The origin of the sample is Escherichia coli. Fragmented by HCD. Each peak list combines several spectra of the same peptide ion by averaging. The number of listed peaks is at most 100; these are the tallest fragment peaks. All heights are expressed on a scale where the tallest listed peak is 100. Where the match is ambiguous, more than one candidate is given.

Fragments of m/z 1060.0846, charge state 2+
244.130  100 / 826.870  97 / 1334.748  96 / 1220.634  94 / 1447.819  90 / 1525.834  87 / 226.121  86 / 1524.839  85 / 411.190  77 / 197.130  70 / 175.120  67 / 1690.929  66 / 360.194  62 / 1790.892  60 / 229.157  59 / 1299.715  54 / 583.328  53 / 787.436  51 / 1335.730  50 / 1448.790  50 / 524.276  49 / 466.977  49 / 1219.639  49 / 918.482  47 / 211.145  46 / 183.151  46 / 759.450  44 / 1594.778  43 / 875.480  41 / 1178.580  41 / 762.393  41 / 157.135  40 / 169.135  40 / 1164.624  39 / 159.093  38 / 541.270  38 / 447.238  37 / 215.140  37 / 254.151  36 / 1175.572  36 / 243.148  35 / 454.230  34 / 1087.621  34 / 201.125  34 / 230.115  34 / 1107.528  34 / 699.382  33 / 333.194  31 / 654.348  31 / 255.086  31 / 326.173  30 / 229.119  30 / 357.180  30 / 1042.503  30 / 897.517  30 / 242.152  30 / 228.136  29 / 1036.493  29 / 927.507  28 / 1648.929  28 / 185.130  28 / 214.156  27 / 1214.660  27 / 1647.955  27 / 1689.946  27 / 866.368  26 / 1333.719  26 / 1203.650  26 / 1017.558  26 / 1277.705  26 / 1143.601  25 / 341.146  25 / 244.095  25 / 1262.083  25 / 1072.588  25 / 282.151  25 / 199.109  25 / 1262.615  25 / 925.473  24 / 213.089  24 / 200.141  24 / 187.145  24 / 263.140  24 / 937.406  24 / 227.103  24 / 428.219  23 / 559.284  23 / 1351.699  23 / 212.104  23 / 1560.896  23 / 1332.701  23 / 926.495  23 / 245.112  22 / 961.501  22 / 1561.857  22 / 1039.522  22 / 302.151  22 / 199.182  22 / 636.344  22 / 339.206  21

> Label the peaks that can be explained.
333.194 is y2; 447.238 is y3; 787.436 is y7; 918.482 is y8; 1017.558 is y9; 1164.624 is y10; 1277.705 is y11; 1334.748 is y12; 1447.819 is y13; 1560.896 is y14; 1647.955 is y15; 215.140 is b2; 559.284 is b6; 1332.701 is b13; 197.130 is b2-H2O; 326.173 is b3-H2O; 454.230 is b5-H2O; 541.270 is b6-H2O; 654.348 is b7-H2O; 187.145 is a2; 242.152 is int(GAL); 159.093 is immonium W; 1333.719 is b13 isotope; 1335.730 is y12 isotope

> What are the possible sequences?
{"LTEGASILGLFVMGALVNKW": "secure, 99%"}

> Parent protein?
PTS system mannose-specific EIID component (manZ, P69805), residues 188 to 207.

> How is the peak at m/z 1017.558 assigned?
The peak at m/z 1017.558 is y9: the last 9 residues (VMGALVNKW), charge 1+.

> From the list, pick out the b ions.
b2, b6 and b13.

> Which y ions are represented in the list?
y2, y3, y7, y8, y9, y10, y11, y12, y13, y14 and y15.